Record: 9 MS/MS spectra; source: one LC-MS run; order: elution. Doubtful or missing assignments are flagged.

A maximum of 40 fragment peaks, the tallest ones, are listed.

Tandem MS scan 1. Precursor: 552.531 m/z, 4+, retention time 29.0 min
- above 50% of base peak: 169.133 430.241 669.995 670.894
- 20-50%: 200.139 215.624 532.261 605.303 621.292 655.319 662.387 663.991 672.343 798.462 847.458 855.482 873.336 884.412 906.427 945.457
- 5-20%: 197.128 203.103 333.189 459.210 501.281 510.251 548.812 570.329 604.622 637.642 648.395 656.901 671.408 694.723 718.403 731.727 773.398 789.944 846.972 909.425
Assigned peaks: none made
Call: unknown

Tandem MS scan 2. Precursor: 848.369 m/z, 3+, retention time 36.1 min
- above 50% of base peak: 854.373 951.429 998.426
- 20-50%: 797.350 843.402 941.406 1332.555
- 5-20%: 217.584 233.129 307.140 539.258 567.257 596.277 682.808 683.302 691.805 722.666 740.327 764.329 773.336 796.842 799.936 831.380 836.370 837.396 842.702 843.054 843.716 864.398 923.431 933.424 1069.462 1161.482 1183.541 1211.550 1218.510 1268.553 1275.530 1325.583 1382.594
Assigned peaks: 539.258 is y5, 596.277 is y6, 683.302 is y7, 740.327 is y8, 797.350 is y9, 854.373 is y10, 941.406 is y11, 998.426 is y12, 1161.482 is y13, 1218.510 is y14, 1275.530 is y15, 1332.555 is y16, 796.842 is y18++, 1069.462 is y24++, 864.398 is b10, 951.429 is b11, 1211.550 is b13, 1268.553 is b14, 1325.583 is b15, 1382.594 is b16, 691.805 is b16++, 773.336 is b17++, 836.370 is y10-H2O, 933.424 is b11-H2O, 682.808 is b16-H2O++, 764.329 is b17-H2O++, 923.431 is a11, 1183.541 is a13, 842.702 is precursor-NH3+++
Call: GGSFGGR(me)SSGSPYGGGYGSGGGSGGYGSR
Estimated probability: 0.80
Runners-up: something else [0.20]

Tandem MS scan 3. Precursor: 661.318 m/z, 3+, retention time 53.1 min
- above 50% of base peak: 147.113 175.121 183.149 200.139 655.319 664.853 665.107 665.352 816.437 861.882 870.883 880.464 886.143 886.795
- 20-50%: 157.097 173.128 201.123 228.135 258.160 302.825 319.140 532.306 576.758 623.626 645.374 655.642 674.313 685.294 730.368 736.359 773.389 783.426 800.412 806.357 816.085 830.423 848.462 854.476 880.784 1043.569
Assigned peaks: none made
Call: unidentified

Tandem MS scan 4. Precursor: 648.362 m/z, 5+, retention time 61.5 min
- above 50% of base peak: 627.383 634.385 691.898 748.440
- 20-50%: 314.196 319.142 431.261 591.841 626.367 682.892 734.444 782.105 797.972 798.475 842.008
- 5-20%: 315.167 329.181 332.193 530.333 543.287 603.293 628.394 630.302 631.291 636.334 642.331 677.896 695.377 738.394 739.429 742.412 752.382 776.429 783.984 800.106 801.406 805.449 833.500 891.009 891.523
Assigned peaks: 332.193 is y3, 431.261 is y4, 530.333 is y5, 627.383 is y6, 314.196 is y6++, 742.412 is y7, 738.394 is y14++, 591.841 is b10++, 691.898 is b12++, 748.440 is b13++, 797.972 is b14++, 833.500 is b15++, 695.377 is b19+++, 315.167 is y3-NH3, 682.892 is b12-H2O++, 739.429 is b13-H2O++, 329.181 is int(NIT), 798.475 is b14++ 13C
Call: INRVTNRNITLSLVAN(-nh3)PSHLEAVDPVVQGK
Estimated probability: 0.40
Runners-up: something else [0.60]

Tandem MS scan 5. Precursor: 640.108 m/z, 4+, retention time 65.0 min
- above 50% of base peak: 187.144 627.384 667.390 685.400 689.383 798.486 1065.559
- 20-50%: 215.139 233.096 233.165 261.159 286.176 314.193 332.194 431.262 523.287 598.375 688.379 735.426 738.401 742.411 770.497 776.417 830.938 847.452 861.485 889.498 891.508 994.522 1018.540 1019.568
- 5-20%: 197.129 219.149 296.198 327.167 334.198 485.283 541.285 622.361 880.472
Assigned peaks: 332.194 is y3, 431.262 is y4, 627.384 is y6, 314.193 is y6++, 742.411 is y7, 738.401 is y14++, 830.938 is y16++, 880.472 is y17++, 485.283 is b4, 685.400 is b6, 798.486 is b7, 667.390 is b6-H2O, 334.198 is b6-H2O++, 296.198 is int(PVV)
Call: RNITLSLVANPSHLEAVDPVVQGK
Estimated probability: 0.90
Mods: none | Calculated mass: 2556.4024 Da | Order not fixed by the main ion series: R1-T4, L5-S6, A9-N10, P11-V17, P19-V20, Q22-K24

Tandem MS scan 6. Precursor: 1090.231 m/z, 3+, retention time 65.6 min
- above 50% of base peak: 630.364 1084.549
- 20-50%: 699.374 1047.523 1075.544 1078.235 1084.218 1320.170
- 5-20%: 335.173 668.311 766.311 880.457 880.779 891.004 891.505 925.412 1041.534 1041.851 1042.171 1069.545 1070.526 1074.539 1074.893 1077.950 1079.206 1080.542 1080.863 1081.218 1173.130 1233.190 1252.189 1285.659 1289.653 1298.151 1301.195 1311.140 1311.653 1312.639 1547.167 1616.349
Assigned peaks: 335.173 is y3, 630.364 is y6, 925.412 is y9, 1285.659 is y24++, 699.374 is b6, 891.004 is b16++, 1320.170 is b24++, 766.311 is y7-NH3, 1311.140 is b24-H2O++, 1311.653 is b24-NH3++, 1084.218 is precursor-H2O+++, 1084.549 is precursor-NH3+++, 891.505 is b16++ 13C
Call: INRVTDRNITLSLVANPSHLEAADPVVMGK with a calcium ion in place of two protons (+37.947 Da); the site is not settled
Estimated probability: 0.40
Runners-up: something else [0.60]

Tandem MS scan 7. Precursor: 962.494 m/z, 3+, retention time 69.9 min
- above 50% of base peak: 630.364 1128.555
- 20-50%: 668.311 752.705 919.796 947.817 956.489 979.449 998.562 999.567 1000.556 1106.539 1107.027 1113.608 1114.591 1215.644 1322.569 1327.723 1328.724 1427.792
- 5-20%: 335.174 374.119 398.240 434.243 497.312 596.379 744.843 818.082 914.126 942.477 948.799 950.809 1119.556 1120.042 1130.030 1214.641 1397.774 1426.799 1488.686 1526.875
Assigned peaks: 335.174 is y3, 434.243 is y4, 630.364 is y6, 1488.686 is y14, 744.843 is y14++, 1397.774 is b13, 1128.555 is b21++, 1119.556 is b21-H2O++, 1120.042 is b21-NH3++, 956.489 is precursor-H2O+++, 398.240 is int(LVAN)
Call: VTDRNITLSLVANPSHLEAADPVVMGK and a potassium ion in place of a proton (+37.956 Da), position not fixed by the fragments
Estimated probability: 0.40
Runners-up: something else [0.60]

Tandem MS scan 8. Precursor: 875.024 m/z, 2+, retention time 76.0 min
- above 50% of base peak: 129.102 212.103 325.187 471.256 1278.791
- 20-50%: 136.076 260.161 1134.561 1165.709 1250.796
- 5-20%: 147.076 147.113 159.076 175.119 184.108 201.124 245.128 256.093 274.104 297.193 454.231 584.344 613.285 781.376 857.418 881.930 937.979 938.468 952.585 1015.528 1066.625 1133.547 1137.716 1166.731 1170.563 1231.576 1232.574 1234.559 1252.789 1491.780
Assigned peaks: 147.076 is y1, 260.161 is y2, 471.256 is y4, 584.344 is y5, 952.585 is b9, 1066.625 is b11, 1165.709 is b12, 1278.791 is b13, 454.231 is y4-NH3, 1137.716 is a12, 1250.796 is a13, 325.187 is int(LPN)
Call: LLGRVTIAQGGVLPNIQ
Estimated probability: 0.90
Mods: none | Calculated mass: 1748.0309 Da | Order not fixed by the main ion series: L1-Q9, P14-N15

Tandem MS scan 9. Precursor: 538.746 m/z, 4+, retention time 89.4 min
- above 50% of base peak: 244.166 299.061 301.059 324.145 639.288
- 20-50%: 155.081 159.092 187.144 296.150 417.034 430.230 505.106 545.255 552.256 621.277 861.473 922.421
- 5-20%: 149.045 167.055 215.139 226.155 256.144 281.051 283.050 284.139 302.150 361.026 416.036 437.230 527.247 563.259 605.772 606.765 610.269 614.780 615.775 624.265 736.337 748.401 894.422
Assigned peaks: none made
Call: none found

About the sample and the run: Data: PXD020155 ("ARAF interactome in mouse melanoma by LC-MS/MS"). The sample was taken from Mus musculus. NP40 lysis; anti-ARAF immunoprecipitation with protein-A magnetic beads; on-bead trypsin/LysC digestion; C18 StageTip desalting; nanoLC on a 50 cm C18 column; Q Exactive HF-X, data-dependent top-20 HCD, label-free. The sample: strain: NRAS-mutated mouse melanoma cells; material: cultured melanoma cells; medium: HAM F-12 with 10% fetal bovine serum; extract: anti-ARAF immunoprecipitation, on-bead tryptic digest. The protease used was trypsin. Tandem mass spectra were obtained on Q Exactive HF-X by means of HCD fragmentation.